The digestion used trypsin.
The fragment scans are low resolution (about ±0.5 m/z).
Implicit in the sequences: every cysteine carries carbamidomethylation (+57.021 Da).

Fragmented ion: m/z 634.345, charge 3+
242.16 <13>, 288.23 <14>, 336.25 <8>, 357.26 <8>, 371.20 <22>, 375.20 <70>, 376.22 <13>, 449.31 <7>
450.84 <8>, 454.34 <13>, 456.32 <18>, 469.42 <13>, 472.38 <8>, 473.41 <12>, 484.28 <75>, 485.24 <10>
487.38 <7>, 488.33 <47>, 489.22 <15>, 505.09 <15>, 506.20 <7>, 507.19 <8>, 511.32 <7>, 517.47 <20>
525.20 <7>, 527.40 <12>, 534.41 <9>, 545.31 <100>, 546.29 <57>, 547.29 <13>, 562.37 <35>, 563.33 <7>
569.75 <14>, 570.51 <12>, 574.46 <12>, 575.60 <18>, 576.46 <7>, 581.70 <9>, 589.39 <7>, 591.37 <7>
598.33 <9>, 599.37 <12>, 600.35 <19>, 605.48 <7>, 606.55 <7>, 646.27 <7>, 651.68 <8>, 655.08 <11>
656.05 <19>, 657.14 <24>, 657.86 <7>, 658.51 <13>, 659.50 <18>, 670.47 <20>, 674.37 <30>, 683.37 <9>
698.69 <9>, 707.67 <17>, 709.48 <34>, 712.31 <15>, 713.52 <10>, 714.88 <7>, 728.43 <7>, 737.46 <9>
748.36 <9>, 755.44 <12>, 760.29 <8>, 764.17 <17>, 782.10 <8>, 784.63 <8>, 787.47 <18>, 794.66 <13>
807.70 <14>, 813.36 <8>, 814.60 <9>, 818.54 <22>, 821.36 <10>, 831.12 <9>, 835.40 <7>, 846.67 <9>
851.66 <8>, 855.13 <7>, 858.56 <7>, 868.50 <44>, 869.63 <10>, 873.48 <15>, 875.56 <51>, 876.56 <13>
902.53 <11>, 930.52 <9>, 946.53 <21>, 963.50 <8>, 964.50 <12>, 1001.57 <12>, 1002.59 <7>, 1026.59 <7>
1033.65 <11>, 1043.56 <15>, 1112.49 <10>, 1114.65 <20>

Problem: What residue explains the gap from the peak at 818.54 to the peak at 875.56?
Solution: That is a gap of 57.02, so it matches glycine (G) (residue mass 57.02).

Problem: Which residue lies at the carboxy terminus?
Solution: Arginine, symbol R.

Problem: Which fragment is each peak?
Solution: 288.23 y2+ +LR | 375.20 y3+ +S | 488.33 y4+ +L | 545.31 y5+ +G | 658.51 y6+ +L | 818.54 y7+ +C | 875.56 y8+ +G | 946.53 y9+ +A | 1033.65 y10+ +S | 517.47 y10++ | 709.48 y14++ | 242.16 b2+ +LQ | 371.20 b3+ +E | 484.28 b4+ +I | 755.44 b7+ +PSS | 868.50 b8+ +I | 1026.59 b10+ +SA | 764.17 b15++ | 807.70 b16++ +S | 357.26 y3-H2O+ | 858.56 y8-NH3+ | 469.42 b9-H2O++ | 855.13 b17-H2O++ | 456.32 a4+ | 376.22 y3+ iso1 | 485.24 b4+ iso1 | 489.22 y4+ iso1 | 869.63 b8+ iso1 | 876.56 y8+ iso1

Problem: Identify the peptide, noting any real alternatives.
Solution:
1. LQEIPSSISAGCLGLSLR | 0.99

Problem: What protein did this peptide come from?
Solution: Leucine-rich repeat transmembrane neuronal protein 3 (Lrrtm3, Q8BZ81, Mus musculus), residues 52 to 69; number of other genes with the same peptide: 1.

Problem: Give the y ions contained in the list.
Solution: y2, y3, y4, y5, y6, y7, y8, y9, y10 and y14.

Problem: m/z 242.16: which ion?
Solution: What appears at m/z 242.16 is b2+, namely the first 2 residues (LQ), charge 1+.